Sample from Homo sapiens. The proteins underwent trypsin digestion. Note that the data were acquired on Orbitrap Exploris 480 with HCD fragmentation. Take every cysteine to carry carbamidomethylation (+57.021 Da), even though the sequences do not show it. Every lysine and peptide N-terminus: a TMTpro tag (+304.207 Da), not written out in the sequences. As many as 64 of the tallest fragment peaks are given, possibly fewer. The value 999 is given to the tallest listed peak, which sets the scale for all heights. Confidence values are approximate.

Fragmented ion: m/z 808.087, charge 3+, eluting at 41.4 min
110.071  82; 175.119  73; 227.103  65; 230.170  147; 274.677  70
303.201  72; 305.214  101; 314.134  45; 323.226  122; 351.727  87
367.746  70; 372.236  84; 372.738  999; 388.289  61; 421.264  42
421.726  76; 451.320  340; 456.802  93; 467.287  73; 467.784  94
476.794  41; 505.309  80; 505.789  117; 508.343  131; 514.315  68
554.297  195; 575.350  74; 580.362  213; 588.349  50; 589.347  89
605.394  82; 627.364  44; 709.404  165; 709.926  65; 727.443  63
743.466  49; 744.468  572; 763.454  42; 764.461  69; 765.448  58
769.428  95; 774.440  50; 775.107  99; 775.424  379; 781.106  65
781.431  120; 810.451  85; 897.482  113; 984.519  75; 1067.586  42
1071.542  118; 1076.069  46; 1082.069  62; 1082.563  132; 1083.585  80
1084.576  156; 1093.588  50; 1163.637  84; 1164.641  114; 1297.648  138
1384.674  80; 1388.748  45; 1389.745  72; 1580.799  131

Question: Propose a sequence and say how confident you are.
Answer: SRLT(ph)PVSPESSSTEEK (prob. 95%)

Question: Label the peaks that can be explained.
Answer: 372.738 -> b4-H3PO4(2+), 744.468 -> b4-H3PO4, 775.424 -> prec-H3PO4(3+), 451.320 -> y1, 580.362 -> y2, 554.297 -> b7-H2O(2+), 709.404 -> y3, 1297.648 -> y9, 1580.799 -> y12, 1071.542 -> y7, 897.482 -> y5, 305.214 -> intact tag, 810.451 -> y4, 1384.674 -> y10, 421.726 -> b4(2+), 984.519 -> y6, 274.677 -> b2(2+), 514.315 -> b7-H3PO4(2+), 227.103 -> PE internal, 314.134 -> SPE internal, 627.364 -> b9-H3PO4(2+), 421.264 -> b5-H3PO4(2+)

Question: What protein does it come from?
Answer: Sequestosome-1 (SQSTM1, Q13501), residues 266 to 281.